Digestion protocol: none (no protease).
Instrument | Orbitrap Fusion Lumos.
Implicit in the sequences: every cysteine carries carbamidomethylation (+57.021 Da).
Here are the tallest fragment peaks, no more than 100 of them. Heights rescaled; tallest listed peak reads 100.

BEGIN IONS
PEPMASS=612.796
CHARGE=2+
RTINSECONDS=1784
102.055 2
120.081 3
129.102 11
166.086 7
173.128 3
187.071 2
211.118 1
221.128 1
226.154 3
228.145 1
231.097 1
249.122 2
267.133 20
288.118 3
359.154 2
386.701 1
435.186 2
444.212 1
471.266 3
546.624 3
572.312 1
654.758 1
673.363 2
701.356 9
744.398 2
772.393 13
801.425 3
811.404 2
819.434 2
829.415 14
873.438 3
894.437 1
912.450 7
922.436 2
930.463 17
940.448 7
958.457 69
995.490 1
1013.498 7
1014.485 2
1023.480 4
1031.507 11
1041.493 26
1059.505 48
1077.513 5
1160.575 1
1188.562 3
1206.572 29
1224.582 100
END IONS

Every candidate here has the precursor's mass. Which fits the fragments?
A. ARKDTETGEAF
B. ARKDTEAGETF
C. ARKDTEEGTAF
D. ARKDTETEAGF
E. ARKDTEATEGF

B fits best. Matches among the b and y ions: 6 for A, 11 for B, 7 for C, 6 for D and 9 for E.

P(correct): 99%
Assigned peaks:
y1: 166.086
y2: 267.133
b2: 228.145
b4: 471.266
b5: 572.312
b6: 701.356
b7: 772.393
b7 2+: 386.701
b8: 829.415
b9: 958.457
b10: 1059.505
y2-H2O: 249.122
y4-H2O: 435.186
b2-NH3: 211.118
b8-H2O: 811.404
b9-H2O: 940.448
b10-H2O: 1041.493
a6: 673.363
a7: 744.398
a8: 801.425
a9: 930.463
a10: 1031.507
p: 1224.582
GE internal: 187.071
TE internal: 231.097
GET internal: 288.118
TEAG internal: 359.154
E immonium: 102.055
F immonium: 120.081